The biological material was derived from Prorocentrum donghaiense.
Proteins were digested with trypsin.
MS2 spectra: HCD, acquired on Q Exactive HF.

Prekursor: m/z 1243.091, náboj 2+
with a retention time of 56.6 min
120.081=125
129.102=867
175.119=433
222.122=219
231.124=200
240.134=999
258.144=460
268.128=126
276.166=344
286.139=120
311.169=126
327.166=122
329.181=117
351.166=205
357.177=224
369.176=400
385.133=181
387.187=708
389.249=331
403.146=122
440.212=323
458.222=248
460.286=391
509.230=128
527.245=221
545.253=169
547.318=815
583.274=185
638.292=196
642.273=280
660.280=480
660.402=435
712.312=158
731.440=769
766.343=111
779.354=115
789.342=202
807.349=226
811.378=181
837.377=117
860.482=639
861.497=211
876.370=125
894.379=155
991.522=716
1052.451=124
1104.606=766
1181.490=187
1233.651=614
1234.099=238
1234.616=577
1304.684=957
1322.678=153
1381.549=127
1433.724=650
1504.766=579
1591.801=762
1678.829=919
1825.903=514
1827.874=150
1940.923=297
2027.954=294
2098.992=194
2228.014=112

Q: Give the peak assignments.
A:
175.119 → y1 +R
276.166 → y2 +T
389.249 → y3 +L
460.286 → y4 +A
547.318 → y5 +S
660.402 → y6 +L
731.440 → y7 +A
860.482 → y8 +E
991.522 → y9 +M
1104.606 → y10 +L
1233.651 → y11 +E
1304.684 → y12 +A
1433.724 → y13 +E
1504.766 → y14 +A
1591.801 → y15 +S
1678.829 → y16 +S
1825.903 → y17 +F
1940.923 → y18 +D
2027.954 → y19 +S
2098.992 → y20 +A
2228.014 → y21 +E
258.144 → b2 +EK
387.187 → b3 +E
458.222 → b4 +A
545.253 → b5 +S
660.280 → b6 +D
807.349 → b7 +F
894.379 → b8 +S
1052.451 → b10 +SA
1181.490 → b11 +E
240.134 → b2-H2O
369.176 → b3-H2O
440.212 → b4-H2O
527.245 → b5-H2O
642.273 → b6-H2O
789.342 → b7-H2O
876.370 → b8-H2O
779.354 → a7
311.169 → KEA-H2O internal
329.181 → KEA internal
403.146 → EASD internal
120.081 → Imm-F

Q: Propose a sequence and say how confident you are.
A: EKEASDFSSAEAELMEALSALTR
Confidence in the match: 99%